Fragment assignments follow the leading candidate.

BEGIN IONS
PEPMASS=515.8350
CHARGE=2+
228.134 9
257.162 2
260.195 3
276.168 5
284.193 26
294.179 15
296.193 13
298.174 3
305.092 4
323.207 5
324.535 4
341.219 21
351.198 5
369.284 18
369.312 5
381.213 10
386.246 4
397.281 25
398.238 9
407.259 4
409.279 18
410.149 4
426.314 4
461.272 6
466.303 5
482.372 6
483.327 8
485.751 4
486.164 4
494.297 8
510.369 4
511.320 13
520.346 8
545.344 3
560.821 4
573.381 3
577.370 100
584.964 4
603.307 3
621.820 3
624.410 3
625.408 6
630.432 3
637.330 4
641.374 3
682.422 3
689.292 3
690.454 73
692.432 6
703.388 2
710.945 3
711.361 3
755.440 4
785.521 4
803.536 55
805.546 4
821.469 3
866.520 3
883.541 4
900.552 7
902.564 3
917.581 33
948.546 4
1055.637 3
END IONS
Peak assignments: b2 228.13 | y2-H2O 276.17 | y2 294.18 | b3-H2O 323.21 | b3 341.22 | int(LLGL) 397.28 | int(NLLG) 398.24 | y3 407.26 | a5 483.33 | b5-NH3 494.30 | b5 511.32 | y4 520.35 | y5 577.37 | b6 624.41 | y6 690.45 | y7 803.54 | y8-NH3 900.55 | y8 917.58
Match: LNLLGLIFK
Certainty: 0.99
Chemical formula: C51H87N11O11
Calculated mass: 1029.6587 Da
Precursor mass error: -3.1 ppm
Intensity explained: 63%
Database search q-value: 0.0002
Protein's organism: Mus musculus
Order not fixed by the main ion series: F8-K9

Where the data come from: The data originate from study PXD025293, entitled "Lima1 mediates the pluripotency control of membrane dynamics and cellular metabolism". The material is from Mus musculus. Recorded for this sample: treatment: proximity-dependent biotinylation of Lima1 interactors; extract: anti-biotin antibody enrichment of biotinylated peptides. enzyme=trypsin. Instrument of acquisition: timsTOF Pro. Note that fragments of known charge are reported as if singly charged.